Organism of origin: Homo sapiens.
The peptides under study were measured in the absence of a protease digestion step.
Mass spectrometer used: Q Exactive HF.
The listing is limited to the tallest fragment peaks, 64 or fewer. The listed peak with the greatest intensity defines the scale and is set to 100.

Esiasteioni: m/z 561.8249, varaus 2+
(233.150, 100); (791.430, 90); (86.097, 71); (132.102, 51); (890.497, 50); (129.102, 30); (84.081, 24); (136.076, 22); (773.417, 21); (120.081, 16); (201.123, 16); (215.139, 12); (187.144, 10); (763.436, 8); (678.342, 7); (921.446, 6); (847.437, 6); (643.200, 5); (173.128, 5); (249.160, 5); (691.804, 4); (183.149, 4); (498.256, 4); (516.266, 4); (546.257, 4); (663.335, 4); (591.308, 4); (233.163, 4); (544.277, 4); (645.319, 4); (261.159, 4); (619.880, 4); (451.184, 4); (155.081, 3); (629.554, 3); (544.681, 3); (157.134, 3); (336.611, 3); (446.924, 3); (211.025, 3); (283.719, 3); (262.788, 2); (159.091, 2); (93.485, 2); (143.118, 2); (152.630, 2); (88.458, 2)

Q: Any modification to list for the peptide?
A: No, there is none to report.

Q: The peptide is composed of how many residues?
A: It contains 10 residues.

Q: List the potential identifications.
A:
#1 KVFTDSIVTL - 0.99

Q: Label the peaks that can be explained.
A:
233.150 → y2
791.430 → b7
86.097 → immonium L/I
132.102 → y1
890.497 → b8
84.081 → immonium K-NH3
773.417 → b7-H2O
120.081 → immonium F
201.123 → internal-SI
215.139 → y2-H2O
763.436 → a7
678.342 → b6
173.128 → internal-SI-CO
591.308 → b5
451.184 → internal-FTDS

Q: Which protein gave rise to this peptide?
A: Dynein axonemal heavy chain 7 (DNAH7, Q8WXX0), residues 197 to 206.

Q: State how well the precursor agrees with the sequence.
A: The expected m/z is 561.8239, making the error +1.8 ppm.

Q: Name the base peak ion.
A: For m/z 233.150, the assignment is y2: the last 2 residues (TL), charge 1+.

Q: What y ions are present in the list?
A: y1 and y2.